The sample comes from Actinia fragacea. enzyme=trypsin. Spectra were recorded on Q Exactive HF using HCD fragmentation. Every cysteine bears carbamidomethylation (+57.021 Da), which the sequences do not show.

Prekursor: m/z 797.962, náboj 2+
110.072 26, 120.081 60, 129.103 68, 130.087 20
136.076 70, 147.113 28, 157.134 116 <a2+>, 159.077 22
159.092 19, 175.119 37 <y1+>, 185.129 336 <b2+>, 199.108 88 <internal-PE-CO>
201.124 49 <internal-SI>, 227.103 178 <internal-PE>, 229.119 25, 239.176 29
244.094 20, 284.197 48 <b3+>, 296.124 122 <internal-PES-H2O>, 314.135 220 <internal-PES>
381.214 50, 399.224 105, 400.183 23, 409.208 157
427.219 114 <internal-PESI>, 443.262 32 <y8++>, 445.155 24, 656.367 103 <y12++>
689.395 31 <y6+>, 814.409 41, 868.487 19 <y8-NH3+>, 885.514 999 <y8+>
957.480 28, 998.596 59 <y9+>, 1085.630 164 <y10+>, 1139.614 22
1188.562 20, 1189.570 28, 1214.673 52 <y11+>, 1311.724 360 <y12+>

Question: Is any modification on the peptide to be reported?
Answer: No modifications to list.

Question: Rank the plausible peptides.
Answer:
1. ALVPESIPVNSVITR [secure]

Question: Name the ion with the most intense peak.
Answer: The peak at m/z 885.514 is assigned to y8+, which represents the last 8 residues (PVNSVITR), charge 1+.